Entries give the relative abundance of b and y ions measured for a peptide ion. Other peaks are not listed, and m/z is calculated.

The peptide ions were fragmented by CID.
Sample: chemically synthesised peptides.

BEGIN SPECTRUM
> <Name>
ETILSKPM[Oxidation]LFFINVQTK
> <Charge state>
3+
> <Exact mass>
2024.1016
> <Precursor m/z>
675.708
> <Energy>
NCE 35
231.098 (1) b2+, 248.160 (2) y2+, 344.182 (2) b3+, 351.711 (3) y6++, 376.219 (4) y3+, 425.245 (8) y7++, 457.266 (3) b4+, 458.744 (2) b8++,
475.287 (6) y4+, 498.779 (4) y8++, 544.298 (3) b5+, 555.321 (2) y9++, 588.820 (2) b10++, 589.330 (28) y5+, 662.354 (4) b11++, 702.414 (30) y6+,
718.897 (2) b12++, 741.413 (43) y12++, 769.445 (1) b7+, 775.918 (5) b13++, 784.929 (100) y13++, 825.452 (3) b14++, 841.471 (58) y14++, 849.483 (40) y7+,
889.482 (2) b15++, 898.013 (38) y15++, 940.005 (2) b16++, 996.551 (8) y8+, 1109.635 (2) y9+
END SPECTRUM

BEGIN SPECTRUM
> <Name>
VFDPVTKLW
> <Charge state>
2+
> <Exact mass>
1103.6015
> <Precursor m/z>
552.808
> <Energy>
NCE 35
205.097 (16) y1+, 247.144 (29) b2+, 318.181 (6) y2+, 362.171 (56) b3+, 372.226 (15) y6++, 429.740 (41) y7++, 446.276 (5) y3+, 450.763 (5) b8++,
459.224 (2) b4+, 503.274 (10) y8++, 547.324 (2) y4+, 646.392 (4) y5+, 659.340 (4) b6+, 743.445 (100) y6+, 787.435 (5) b7+, 858.472 (94) y7+,
900.519 (54) b8+, 1005.540 (3) y8+
END SPECTRUM

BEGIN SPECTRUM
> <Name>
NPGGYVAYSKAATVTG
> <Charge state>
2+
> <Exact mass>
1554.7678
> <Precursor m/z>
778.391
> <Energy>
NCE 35
326.146 (2) b4+, 377.203 (5) y4+, 448.240 (3) y5+, 489.209 (7) b5+, 519.277 (3) y6+, 554.775 (3) b11++, 588.278 (14) b6+, 590.293 (8) b12++,
615.822 (5) y12++, 640.817 (20) b13++, 644.333 (3) y13++, 647.372 (15) y7+, 659.315 (24) b7+, 672.843 (19) y14++, 690.351 (66) b14++, 721.370 (25) y15++,
734.404 (46) y8+, 740.875 (100) b15++, 822.378 (22) b8+, 897.468 (17) y9+, 909.410 (17) b9+, 968.505 (19) y10+, 1037.505 (20) b10+, 1067.573 (8) y11+,
1108.542 (7) b11+, 1179.579 (27) b12+, 1280.627 (15) b13+, 1379.695 (3) b14+
END SPECTRUM

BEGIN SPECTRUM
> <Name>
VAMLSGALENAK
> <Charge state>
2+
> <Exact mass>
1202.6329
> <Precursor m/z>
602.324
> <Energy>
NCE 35
218.150 (2) y2+, 302.153 (19) b3+, 332.193 (14) y3+, 415.237 (21) b4+, 461.235 (25) y4+, 502.269 (19) b5+, 517.271 (32) y10++, 552.790 (4) y11++,
559.291 (8) b6+, 574.320 (22) y5+, 630.328 (14) b7+, 645.357 (12) y6+, 702.378 (71) y7+, 743.412 (18) b8+, 789.410 (100) y8+, 872.455 (13) b9+,
902.494 (35) y9+, 986.498 (4) b10+, 1033.535 (18) y10+, 1057.535 (5) b11+, 1104.572 (2) y11+
END SPECTRUM

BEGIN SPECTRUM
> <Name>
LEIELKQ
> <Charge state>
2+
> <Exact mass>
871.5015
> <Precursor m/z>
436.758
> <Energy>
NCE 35
147.076 (11) y1+, 243.134 (59) b2+, 275.171 (5) y2+, 315.695 (5) y5++, 356.218 (10) b3+, 363.723 (2) b6++, 380.216 (1) y6++, 388.255 (13) y3+,
485.261 (9) b4+, 517.298 (20) y4+, 598.345 (14) b5+, 630.382 (100) y5+, 726.440 (21) b6+, 759.425 (6) y6+
END SPECTRUM

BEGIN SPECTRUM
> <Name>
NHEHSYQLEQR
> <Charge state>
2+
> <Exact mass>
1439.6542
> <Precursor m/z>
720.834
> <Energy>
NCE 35
252.109 (28) b2+, 303.178 (24) y2+, 381.152 (24) b3+, 432.220 (10) y3+, 505.228 (1) b8++, 518.211 (12) b4+, 530.762 (5) y8++, 545.304 (14) y4+,
569.749 (2) b9++, 595.283 (8) y9++, 605.243 (11) b5+, 633.779 (2) b10++, 663.813 (34) y10++, 673.363 (20) y5+, 768.306 (4) b6+, 836.426 (28) y6+,
896.365 (7) b7+, 923.458 (50) y7+, 1009.449 (6) b8+, 1060.517 (100) y8+, 1138.491 (29) b9+, 1189.560 (54) y9+, 1266.550 (3) b10+
END SPECTRUM